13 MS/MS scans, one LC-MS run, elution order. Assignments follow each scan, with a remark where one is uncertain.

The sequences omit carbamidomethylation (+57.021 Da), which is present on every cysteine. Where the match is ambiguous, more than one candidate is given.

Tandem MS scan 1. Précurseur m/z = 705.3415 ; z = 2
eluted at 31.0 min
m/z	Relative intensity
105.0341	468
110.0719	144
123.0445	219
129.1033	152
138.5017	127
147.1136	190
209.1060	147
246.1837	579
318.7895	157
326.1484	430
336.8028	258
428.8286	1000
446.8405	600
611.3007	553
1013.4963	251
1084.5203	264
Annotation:
246.18	y2
611.30	y10^2+
326.15	b3
1084.52	y9
1013.50	y8
147.11	y1
129.10	y1-18
209.11	int. HA
110.07	Imm-H
Best candidate: TSHAMTEKYDVK
P(correct): 0.90

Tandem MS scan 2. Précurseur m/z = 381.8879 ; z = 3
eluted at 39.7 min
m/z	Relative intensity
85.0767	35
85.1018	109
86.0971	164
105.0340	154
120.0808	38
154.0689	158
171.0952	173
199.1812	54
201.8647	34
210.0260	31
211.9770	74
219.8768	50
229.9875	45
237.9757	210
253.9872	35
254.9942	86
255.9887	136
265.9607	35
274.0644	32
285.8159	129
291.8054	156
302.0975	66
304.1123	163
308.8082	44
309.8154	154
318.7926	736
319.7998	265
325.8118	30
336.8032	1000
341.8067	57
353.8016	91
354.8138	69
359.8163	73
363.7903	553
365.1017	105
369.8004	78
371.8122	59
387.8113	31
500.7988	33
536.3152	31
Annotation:
86.10	Imm-L/I
199.18	a2
Best candidate: LLNTNVEGKR
P(correct): 0.60
Competing matches: something else 0.40

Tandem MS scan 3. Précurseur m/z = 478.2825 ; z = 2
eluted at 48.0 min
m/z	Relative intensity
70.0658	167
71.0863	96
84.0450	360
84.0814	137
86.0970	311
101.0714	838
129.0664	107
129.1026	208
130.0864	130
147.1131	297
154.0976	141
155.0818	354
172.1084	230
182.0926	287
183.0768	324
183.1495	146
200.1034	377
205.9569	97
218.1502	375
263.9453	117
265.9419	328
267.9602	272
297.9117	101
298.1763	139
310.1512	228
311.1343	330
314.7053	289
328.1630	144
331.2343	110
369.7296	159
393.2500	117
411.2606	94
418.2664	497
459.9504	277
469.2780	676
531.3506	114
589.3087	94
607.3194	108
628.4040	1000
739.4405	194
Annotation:
628.40	y6
101.07	a1
469.28	precursor-18^2+
418.27	y4
200.10	b2
218.15	y2
84.05	Imm-Q-17
311.13	b3-17
183.08	b2-17
86.10	Imm-L/I
147.11	y1
314.71	y6^2+
182.09	b2-18
172.11	a2
310.15	b3-18
129.10	y1-18
739.44	y7-17
70.07	Imm-P
369.73	y7-18^2+
328.16	b3
298.18	int. PIS
84.08	Imm-K-17
130.09	y1-17
531.35	y5
331.23	y3
607.32	b6-18
411.26	int. PISI
Best candidate: QAQPISIAK
P(correct): 0.99

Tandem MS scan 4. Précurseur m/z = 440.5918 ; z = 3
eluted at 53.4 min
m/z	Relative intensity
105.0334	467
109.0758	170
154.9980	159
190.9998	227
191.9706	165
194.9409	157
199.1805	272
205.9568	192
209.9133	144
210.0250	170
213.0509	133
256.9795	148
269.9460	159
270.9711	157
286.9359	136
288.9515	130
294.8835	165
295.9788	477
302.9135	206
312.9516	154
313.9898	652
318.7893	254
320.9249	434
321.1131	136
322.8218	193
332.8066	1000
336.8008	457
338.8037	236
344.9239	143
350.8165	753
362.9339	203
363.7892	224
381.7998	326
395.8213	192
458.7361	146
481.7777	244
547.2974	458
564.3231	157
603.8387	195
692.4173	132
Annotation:
547.30	y9^2+
199.18	a2
481.78	y8^2+
603.84	y10^2+
564.32	y4
692.42	y5
Best candidate: LLMAAQKFNKR
P(correct): 0.90

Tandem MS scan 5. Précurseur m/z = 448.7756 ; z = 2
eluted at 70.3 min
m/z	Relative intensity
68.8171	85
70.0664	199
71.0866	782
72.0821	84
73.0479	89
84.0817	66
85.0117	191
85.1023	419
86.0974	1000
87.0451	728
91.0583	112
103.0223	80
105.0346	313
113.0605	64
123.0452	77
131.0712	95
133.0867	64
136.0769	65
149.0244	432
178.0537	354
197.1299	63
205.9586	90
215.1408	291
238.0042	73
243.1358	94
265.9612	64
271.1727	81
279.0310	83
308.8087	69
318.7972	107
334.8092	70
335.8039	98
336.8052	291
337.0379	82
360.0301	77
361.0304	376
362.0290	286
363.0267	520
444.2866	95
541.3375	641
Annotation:
86.10	Imm-L/I
541.34	y5
215.14	a2
70.07	Imm-P
444.29	y4
243.14	b2
72.08	Imm-V
271.17	y5^2+
84.08	Imm-K-17
Best candidate: ELLPPVTK
P(correct): 0.80
Competing matches: something else 0.20

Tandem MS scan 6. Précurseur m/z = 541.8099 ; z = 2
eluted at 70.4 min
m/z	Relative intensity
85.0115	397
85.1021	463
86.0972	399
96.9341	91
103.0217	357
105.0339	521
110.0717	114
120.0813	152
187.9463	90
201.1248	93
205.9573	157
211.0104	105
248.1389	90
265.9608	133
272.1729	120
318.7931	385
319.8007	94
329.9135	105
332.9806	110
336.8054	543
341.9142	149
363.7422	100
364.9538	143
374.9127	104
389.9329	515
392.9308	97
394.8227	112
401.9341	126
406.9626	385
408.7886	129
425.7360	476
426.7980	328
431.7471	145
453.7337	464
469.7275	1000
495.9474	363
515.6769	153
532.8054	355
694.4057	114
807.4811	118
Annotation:
86.10	Imm-L/I
532.81	precursor-18^2+
120.08	Imm-F
272.17	y2
807.48	y7
694.41	y6
110.07	Imm-H
248.14	a2
Best candidate: QFLATHLPR
P(correct): 0.45
Competing matches: QFIATHLPR 0.45
Mass alone cannot separate the I and L versions.

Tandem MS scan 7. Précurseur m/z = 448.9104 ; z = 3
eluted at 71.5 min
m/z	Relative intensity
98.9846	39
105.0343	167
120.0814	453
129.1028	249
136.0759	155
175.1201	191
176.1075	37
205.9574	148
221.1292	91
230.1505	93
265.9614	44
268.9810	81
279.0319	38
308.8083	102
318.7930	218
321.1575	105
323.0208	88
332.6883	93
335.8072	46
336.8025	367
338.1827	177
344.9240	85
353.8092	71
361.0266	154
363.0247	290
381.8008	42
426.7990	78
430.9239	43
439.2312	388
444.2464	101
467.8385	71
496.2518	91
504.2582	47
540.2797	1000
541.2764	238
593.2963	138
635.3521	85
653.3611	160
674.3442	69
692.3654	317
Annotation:
540.28	y4
120.08	Imm-F
439.23	y3
692.37	b6
175.12	y1
338.18	y2
653.36	y5
136.08	Imm-Y
593.30	b5
321.16	y2-17
444.25	int. KTDV
230.15	int. TK
221.13	a2
635.35	y5-18
674.34	b6-18
Best candidate: FTKTDVLTTYR
P(correct): 0.99

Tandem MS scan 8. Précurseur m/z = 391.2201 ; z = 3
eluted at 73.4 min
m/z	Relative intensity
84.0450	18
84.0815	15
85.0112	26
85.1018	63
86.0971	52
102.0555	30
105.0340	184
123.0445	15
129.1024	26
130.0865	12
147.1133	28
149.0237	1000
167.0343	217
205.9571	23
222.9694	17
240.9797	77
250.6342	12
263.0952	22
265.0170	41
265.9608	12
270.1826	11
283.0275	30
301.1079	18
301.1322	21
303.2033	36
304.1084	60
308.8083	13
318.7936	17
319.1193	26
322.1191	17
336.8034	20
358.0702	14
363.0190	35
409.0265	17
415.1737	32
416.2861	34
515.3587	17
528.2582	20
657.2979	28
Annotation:
86.10	Imm-L/I
303.20	y3
416.29	y4
415.17	b3
102.06	Imm-E
657.30	b5
147.11	y1
129.10	y1-18
301.13	b2
528.26	b4
84.05	Imm-E-18
515.36	y5
84.08	Imm-K-17
130.09	y1-17
Best candidate: YHNIEVLGVK
P(correct): 0.90

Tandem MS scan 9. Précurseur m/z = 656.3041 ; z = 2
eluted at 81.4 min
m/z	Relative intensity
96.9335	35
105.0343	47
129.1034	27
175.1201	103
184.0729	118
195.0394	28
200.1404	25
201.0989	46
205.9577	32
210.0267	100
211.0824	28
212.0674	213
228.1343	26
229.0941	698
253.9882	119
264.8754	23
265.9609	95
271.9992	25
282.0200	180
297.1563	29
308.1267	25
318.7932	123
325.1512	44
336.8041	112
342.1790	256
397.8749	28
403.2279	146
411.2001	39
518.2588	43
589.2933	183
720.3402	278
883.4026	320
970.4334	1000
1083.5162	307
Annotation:
970.43	y8
229.09	b2
883.40	y7
1083.52	y9
720.34	y6
342.18	b3
212.07	b2-17
589.29	y5
403.23	y3
175.12	y1
201.10	a2
325.15	b3-17
518.26	y4
411.20	b4-18
211.08	b2-18
228.13	int. NI
200.14	int. NI-28
Best candidate: NNISYMADVER
P(correct): 0.99

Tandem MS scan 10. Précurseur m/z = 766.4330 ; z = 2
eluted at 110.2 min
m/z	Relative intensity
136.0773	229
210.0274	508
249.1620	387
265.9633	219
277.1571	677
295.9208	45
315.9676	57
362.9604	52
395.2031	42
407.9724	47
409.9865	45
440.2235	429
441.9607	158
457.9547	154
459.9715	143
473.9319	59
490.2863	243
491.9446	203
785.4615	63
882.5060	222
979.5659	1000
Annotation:
979.57	y10
277.16	b2
440.22	b3
249.16	a2
490.29	y10^2+
136.08	Imm-Y
882.51	y9
785.46	y8
Best candidate: YIYLPPPGAALTQK
P(correct): 0.90

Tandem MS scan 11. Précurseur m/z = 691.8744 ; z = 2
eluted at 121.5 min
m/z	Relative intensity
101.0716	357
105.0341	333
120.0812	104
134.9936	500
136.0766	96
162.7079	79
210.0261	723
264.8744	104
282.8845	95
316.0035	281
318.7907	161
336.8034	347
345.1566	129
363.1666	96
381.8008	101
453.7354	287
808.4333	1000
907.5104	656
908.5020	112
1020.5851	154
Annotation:
808.43	y8
907.51	y9
101.07	Imm-Q
1020.59	y10
345.16	b3-18
120.08	Imm-F
363.17	b3
Best candidate: FSQLVGTSFLAGR
P(correct): 0.90

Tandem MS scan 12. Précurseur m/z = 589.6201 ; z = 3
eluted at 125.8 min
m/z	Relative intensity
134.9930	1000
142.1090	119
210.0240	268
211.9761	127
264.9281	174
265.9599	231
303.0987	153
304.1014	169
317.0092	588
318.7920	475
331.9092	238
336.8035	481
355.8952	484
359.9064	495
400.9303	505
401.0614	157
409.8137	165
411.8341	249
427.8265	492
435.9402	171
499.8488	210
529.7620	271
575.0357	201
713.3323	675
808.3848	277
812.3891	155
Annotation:
713.33	b6
808.38	y6
812.39	b7
Best candidate: RQQNADVFEEDIFR
P(correct): 0.60
Competing matches: something else 0.40

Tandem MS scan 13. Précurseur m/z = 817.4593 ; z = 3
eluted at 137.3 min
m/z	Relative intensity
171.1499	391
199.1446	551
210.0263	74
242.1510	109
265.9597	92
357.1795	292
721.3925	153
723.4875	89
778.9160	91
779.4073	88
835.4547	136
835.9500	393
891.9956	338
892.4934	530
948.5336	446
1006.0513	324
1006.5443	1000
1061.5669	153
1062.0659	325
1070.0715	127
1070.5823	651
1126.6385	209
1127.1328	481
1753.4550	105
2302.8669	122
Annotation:
199.14	b2
892.49	y15^2+ iso1
948.53	y16^2+
171.15	a2
892.00	y15^2+
1062.07	y18-17^2+ iso1
1006.05	y17^2+
357.18	int. IQD
721.39	y12^2+
1061.57	y18-17^2+
835.45	y14^2+
1070.07	y18^2+
778.92	y13^2+
Best candidate: VVIQDIILDDNLVREEVIAQR
P(correct): 0.90

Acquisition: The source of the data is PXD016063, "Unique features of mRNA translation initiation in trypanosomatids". The study covers Leishmania tarentolae and Trypanosoma cruzi strain CL Brener. Proteins precipitated with ammonium acetate in methanol, trypsin digested, analysed by nanoLC-MS/MS on a Q Exactive Plus with EASY-nLC 1000. Enzymatic digestion was performed using trypsin.